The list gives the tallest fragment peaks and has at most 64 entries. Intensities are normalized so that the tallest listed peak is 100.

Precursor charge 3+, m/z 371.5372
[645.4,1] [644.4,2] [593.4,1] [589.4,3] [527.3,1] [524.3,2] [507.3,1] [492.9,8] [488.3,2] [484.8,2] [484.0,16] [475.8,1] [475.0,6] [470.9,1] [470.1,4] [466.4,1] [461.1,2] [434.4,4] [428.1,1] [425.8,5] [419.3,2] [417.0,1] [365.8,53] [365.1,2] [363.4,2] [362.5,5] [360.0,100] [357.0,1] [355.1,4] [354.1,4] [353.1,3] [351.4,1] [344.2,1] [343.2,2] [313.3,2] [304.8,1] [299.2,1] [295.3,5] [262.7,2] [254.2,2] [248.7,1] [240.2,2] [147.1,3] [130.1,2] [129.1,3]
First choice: KEEHTELVK
Reliability: 99%
Modified residues: none | Monoisotopic mass: 1111.5873 Da | Precursor mass error: +2.2 ppm | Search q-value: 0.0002 | Protein match: (R)-2-hydroxyisocaproyl-CoA dehydratase beta subunit (hadC, Q5U923) | Location: 205-213 | Protein's organism: Clostridioides difficile | Measured neutral mass: 1111.590 Da | Stretches of unproven order: E2-H4, T5-L7
Fragment assignments:
129.1 y1-H2O
147.1 y1
240.2 b2-H2O
262.7 b4^2+
295.3 y5^2+
365.8 prec-H2O^3+
434.4 b7^2+
484.0 b8^2+ or y8-H2O^2+
492.9 y8^2+
524.3 b4
589.4 y5

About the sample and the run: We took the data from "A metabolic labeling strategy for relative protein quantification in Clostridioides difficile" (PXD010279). The origin of the sample is Clostridioides difficile 630. Recorded for this sample: strain: 630Δerm; material: cells; extract: cytosolic protein fraction; medium: brain heart infusion (BHI) complex medium; time: late exponential phase; internal standard: 15N-labelled cells grown on 15N-CDCM. The protein sample was treated with trypsin for digestion. Instrument = LTQ Orbitrap Velos; fragmentation = CID. Low-resolution MS/MS; allow 0.5 m/z on fragment masses.